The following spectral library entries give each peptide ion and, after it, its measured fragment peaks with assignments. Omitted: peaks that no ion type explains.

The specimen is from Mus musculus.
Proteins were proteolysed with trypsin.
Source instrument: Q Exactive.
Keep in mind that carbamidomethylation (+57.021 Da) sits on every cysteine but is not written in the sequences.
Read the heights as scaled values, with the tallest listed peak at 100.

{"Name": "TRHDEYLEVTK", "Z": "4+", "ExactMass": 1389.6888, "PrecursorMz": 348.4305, "data": [[101.11, 3, "immonium K"], [102.06, 32, "immonium E"], [110.07, 34, "immonium H"], [129.10, 68, "y1-H2O+"], [130.09, 44, "y1-NH3+"], [136.08, 100, "immonium Y"], [147.11, 65, "y1+"], [173.13, 8, "int VT-CO"], [183.11, 7, "int VT-H2O"], [198.11, 2, "b3++"], [201.12, 6, "int VT"], [230.15, 8, "y2-H2O+"], [241.13, 3, "b2-NH3+"], [248.16, 25, "y2+"], [253.09, 2, "int HD"], [255.62, 19, "b4++"], [258.16, 5, "b2+"], [320.15, 28, "b5++"], [395.21, 2, "b3+"], [401.68, 5, "b6++"], [458.26, 6, "y4-H2O+"], [510.24, 21, "b4+"], [611.29, 6, "a5+"], [639.28, 31, "b5+"], [774.35, 6, "a6+"], [802.34, 7, "b6+"]]}
Match probability: 0.99

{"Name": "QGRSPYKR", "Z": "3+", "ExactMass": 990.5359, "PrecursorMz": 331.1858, "data": [[101.07, 56, "a1+"], [112.09, 19, "immonium R-NH3"], [136.08, 47, "immonium Y"], [158.09, 26, "a2+"], [175.12, 100, "y1+"], [403.74, 9, "y6++"], [432.25, 13, "y7++"]]}
Match probability: 0.95

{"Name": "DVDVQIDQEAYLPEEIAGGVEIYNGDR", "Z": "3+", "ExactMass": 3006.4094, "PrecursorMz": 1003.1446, "data": [[101.07, 8, "immonium Q"], [136.08, 47, "immonium Y"], [175.12, 49, "y1+"], [187.11, 43, "a2+"], [199.11, 27, "int PE-CO"], [215.10, 30, "b2+"], [227.10, 74, "int PE"], [228.13, 18, "int VQ"], [242.15, 5, "int QI"], [244.09, 14, "int DQ"], [329.15, 5, "int QEA"], [330.13, 60, "b3+"], [343.16, 22, "int DVQ"], [347.17, 5, "y3+"], [356.15, 100, "int PEE"], [357.18, 14, "int QID"], [401.20, 8, "a4+"], [429.20, 15, "b4+"], [444.18, 20, "int DQEA"], [461.21, 6, "y4+"], [469.23, 31, "int LPEE"], [557.26, 15, "b5+"], [607.24, 5, "y5-NH3+"], [624.28, 30, "y5+"], [670.34, 15, "b6+"], [737.36, 24, "y6+"], [866.40, 31, "y7+"], [965.46, 14, "y8+"], [1022.49, 30, "y9+"], [1062.49, 6, "y10-NH3+"], [1079.51, 88, "y10+"], [1113.49, 6, "b10+"], [1150.54, 51, "y11+"], [1263.63, 18, "y12+"], [1618.79, 33, "y15+"]]}
Match probability: 0.99